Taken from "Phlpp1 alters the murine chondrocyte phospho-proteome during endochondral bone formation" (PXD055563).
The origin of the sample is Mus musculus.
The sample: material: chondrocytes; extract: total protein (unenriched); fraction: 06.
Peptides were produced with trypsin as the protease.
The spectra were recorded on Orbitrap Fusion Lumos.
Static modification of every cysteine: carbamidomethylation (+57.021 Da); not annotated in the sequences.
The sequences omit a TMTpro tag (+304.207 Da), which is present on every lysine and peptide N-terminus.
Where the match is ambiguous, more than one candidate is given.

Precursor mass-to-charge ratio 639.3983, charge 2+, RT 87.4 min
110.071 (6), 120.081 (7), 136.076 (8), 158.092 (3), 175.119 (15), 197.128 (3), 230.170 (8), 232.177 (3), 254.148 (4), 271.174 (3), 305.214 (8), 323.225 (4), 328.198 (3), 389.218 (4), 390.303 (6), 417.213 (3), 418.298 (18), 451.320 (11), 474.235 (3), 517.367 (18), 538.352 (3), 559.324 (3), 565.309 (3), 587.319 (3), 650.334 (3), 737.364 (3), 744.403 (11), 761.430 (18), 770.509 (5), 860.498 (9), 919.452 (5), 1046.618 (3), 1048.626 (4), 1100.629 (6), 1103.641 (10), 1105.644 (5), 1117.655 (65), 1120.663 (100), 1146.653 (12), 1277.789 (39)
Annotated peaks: [(175.12, "y1+ +R"), (565.31, "y5+"), (761.43, "y7+ +PV"), (860.50, "y8+ +V"), (418.30, "b1+ +L"), (517.37, "b2+ +V"), (770.51, "b5+ +PVG"), (158.09, "y1-NH3+"), (271.17, "y2-NH3+"), (328.20, "y3-NH3+"), (744.40, "y7-NH3+"), (390.30, "a1+"), (1277.79, "precursor+"), (254.15, "internal-PVG"), (417.21, "internal-PVGY"), (474.24, "internal-PVGYG"), (587.32, "internal-PVGYGI"), (136.08, "imm(Y)"), (305.21, "whole tag")]
First choice: LVPVGYGIR, probability 0.99
Modifications: only the fixed ones
Calculated mass: 1276.7828 Da
Precursor error: -0.6 ppm
Intensity explained: 40%
Backbone bonds with an ion: 5 of 8
Protein match: Elongation factor 1-delta (Eef1d, P57776)
Protein positions: 233-241
Species: Mus musculus
Stretches of unproven order: P3-V4, Y6-I8